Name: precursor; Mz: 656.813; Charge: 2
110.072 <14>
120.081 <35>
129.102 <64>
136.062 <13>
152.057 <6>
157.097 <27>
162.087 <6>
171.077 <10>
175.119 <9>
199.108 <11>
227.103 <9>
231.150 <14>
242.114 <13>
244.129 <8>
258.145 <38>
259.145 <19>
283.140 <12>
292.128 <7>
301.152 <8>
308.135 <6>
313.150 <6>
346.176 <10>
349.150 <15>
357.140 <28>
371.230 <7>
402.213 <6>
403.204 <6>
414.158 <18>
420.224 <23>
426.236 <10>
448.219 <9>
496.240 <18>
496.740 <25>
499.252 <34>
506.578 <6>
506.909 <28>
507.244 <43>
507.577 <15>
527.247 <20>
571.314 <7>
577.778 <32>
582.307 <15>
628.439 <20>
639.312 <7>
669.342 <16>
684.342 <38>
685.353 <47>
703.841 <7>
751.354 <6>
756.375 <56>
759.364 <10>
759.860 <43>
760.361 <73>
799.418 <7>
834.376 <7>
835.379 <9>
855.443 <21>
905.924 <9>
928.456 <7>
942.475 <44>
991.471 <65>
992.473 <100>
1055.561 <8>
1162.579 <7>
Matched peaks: y1-H2O (129.102) | y10(2+) (577.778) | y6 (685.353) | y7 (799.418) | y8 (928.456)
Putative peptide: GTPEENPPSWAK, probability 60%; else another sequence or form, probability 40%

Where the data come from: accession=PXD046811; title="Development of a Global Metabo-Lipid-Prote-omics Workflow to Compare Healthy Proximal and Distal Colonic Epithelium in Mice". The sample derives from Mus musculus. Sample conditions: genotype: wild type; health: healthy. Digest: trypsin. Instrument and fragmentation method: Q Exactive HF-X, HCD.